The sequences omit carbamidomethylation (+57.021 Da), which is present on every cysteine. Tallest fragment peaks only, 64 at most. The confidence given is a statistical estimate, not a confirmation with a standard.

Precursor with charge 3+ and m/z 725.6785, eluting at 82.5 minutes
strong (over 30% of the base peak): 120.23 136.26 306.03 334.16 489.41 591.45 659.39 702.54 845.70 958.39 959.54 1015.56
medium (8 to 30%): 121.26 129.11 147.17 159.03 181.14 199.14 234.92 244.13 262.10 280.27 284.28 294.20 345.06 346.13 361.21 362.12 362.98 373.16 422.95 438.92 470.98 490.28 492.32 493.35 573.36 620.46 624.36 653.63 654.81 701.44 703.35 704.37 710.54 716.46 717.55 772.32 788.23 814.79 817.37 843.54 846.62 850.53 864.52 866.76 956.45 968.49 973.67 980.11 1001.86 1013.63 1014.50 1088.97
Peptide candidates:
1. (carb)-GTREGDLADGFYMQPTVFK | 0.70
Fragment matches: imm(F) (120.23), imm(Y) (136.26), y1+ (147.17), b4++ (244.13), y2+ (294.20), b9-H2O++ (470.98), y5+ (591.45), b6+ (659.39), y6-H2O+ (701.44), y12++ (702.54), b8+ (843.54), y7+ (850.53), b9+ (958.39), y8+ (1013.63), b10+ (1015.56)

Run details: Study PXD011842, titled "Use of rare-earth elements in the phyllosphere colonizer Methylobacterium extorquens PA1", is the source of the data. The sample originates from Methylorubrum extorquens PA1. Recorded for this sample: strain: PA1; material: bacterial cells. Digestion protease: trypsin. Instrument: Orbitrap Fusion, HCD. Fragment tolerance: 0.5 m/z.